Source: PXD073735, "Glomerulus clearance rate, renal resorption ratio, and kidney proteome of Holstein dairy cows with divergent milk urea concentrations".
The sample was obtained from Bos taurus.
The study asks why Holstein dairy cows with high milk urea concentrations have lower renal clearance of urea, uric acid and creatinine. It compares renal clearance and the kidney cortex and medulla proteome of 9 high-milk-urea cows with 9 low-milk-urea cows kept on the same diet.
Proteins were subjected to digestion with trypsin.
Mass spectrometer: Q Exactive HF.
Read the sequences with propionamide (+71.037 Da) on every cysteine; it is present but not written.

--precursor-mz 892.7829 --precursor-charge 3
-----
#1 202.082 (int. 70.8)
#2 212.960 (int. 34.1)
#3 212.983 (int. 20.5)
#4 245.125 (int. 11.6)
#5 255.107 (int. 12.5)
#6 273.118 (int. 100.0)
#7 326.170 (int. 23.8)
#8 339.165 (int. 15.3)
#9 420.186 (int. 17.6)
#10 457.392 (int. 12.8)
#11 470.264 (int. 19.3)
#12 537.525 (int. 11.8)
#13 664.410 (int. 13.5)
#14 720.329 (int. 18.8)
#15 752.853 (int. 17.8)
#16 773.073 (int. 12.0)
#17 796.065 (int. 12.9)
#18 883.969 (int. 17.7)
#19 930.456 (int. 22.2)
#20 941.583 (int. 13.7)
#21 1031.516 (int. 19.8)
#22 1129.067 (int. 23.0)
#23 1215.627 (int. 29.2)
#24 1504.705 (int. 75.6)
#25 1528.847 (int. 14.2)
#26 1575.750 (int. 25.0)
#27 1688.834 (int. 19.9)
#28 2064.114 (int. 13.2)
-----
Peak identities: 1504.705 -> y14, 752.853 -> y14^2+, 1575.750 -> y15, 1688.834 -> y16, 1129.067 -> y22^2+, 202.082 -> b2, 273.118 -> b3, 420.186 -> b4, 255.107 -> b3-H2O, 245.125 -> a3, 470.264 -> PTGTI internal
Top candidate: NSAFPTGTIVLAPSGW[Trp->Kynurenin]TTHSISNGEK (30%)
Neutral mass: 2675.327 Da